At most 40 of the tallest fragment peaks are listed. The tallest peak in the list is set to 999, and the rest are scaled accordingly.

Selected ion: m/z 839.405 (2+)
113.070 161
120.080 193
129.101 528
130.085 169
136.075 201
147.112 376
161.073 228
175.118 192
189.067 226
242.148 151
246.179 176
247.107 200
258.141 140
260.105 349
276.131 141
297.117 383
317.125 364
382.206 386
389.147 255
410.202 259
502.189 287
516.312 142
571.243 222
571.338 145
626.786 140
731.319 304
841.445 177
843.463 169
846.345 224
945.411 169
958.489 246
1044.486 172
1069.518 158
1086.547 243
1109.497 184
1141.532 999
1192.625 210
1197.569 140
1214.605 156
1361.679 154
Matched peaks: 147.112 y1; 516.312 y4; 843.463 y7; 958.489 y8; 1086.547 y9; 1214.605 y10; 1361.679 y11; 189.067 b2; 317.125 b3; 129.101 y1-H2O; 130.085 y1-NH3; 258.141 y2-NH3; 1069.518 y9-NH3; 1197.569 y10-NH3; 161.073 a2; 120.080 F immonium
First choice: GMQFQQDAQQQLQK 0.99
Elemental formula: C70H112N22O24S
Bonds covered: 8 of 13
Residues the ladder does not order: G1-M2, A8-Q10, Q11-Q13

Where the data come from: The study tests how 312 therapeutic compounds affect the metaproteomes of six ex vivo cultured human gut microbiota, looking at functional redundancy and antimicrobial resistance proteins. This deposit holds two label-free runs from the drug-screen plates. Recorded for this sample: organism: human gut metagenome; material: feces (ex vivo cultured gut microbiota). Protease used: trypsin. Spectra were acquired by HCD fragmentation; the instrument was Orbitrap Exploris 480.